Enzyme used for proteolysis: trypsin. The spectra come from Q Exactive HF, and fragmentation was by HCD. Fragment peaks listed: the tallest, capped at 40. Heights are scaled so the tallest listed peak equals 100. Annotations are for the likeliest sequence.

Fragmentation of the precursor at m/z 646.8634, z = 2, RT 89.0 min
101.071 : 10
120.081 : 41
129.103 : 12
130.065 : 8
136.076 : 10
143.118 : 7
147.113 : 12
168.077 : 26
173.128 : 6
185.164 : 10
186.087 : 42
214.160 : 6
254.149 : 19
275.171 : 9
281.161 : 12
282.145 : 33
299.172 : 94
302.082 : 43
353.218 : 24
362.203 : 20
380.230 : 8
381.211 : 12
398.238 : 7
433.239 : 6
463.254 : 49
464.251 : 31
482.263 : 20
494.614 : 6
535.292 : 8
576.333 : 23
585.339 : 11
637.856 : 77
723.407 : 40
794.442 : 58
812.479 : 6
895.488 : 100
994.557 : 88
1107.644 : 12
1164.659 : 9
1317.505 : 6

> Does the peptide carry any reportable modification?
None to report.

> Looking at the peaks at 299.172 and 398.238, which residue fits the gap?
The spacing comes out at 99.066. That corresponds to valine (V), residue mass 99.068.

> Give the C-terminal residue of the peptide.
K (lysine).

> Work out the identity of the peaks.
147.113 is y1 +K | 275.171 is y2 +Q | 362.203 is y3 +S | 463.254 is y4 +T | 576.333 is y5 +L | 723.407 is y6 +F | 794.442 is y7 +A | 895.488 is y8 +T | 994.557 is y9 +V | 1107.644 is y10 +I | 1164.659 is y11 +G | 186.087 is b2 +QG | 299.172 is b3 +I | 398.238 is b4 +V | 129.103 is y1-H2O | 168.077 is b2-H2O | 281.161 is b3-H2O | 282.145 is b3-NH3 | 380.230 is b4-H2O | 381.211 is b4-NH3 | 482.263 is b5-NH3 | 101.071 is a1 | 637.856 is prec-H2O^2 | 120.081 is imm. F

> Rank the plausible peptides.
1) QGIVTAFLTSQK: 99%